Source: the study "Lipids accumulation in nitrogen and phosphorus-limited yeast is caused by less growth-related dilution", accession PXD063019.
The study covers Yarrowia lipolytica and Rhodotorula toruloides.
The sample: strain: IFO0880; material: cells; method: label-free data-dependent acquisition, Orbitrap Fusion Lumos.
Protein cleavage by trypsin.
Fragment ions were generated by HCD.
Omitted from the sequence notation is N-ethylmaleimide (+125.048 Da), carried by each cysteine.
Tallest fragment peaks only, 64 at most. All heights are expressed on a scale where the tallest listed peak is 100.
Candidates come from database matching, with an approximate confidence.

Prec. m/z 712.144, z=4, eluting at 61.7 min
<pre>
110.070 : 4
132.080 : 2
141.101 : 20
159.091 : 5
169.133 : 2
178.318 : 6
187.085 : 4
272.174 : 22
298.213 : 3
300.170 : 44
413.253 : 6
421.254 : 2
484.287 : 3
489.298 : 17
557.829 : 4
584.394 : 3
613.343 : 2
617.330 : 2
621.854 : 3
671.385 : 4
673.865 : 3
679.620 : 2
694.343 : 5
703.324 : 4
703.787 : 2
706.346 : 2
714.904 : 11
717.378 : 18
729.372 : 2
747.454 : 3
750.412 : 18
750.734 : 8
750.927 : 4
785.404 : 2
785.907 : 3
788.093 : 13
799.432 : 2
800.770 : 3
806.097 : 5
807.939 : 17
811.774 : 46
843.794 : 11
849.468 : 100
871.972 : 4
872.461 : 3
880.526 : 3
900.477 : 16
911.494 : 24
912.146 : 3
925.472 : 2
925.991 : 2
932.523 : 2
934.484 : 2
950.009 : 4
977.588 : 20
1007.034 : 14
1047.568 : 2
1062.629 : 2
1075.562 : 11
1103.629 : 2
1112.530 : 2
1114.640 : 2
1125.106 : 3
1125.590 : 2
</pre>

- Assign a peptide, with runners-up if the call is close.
  IWIALVHNVGQDASVQHPPQAPALRK
Confidence: secure, 99%

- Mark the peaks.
  y24^3 (849.468), y23^3 (811.774), b2 (300.170), y25^3 (911.494), a2 (272.174), y9 (977.588), y20^3 (717.378), y9^2 (489.298), y15^2 (807.939), y17^2 (900.477), y19^2 (1007.034), y22^3 (788.093), y13^2 (714.904), y20^2 (1075.562), b3 (413.253), immonium W (159.091), y18^2 (950.009), y10^2 (557.829), y16^2 (871.972), y12^2 (671.385), immonium H (110.070), y8 (880.526), b4 (484.287), y21^2 (1125.106), y11^2 (621.854), int. IAL (298.213), b12^2 (673.865), y5 (584.394), y11-17^2 (613.343), b10 (1103.629), y10 (1114.640), y15-17^2 (799.432), int. ALVH (421.254), b17-18^2 (925.991)

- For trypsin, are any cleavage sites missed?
  The chain stayed uncut after R25, which makes 1.

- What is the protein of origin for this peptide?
  Uncharacterized protein (FGENESH: predicted gene_11.57, A0A0K3CMK6, Rhodotorula toruloides), residues 71 to 96; it is shared, with other genes numbering 1.

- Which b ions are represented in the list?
  b2, b3, b4, b10 and b12.

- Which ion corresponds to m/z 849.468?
  m/z 849.468 is due to y24^3, that is, the last 24 residues (IALVHNVGQDASVQHPPQAPALRK), charge 3+.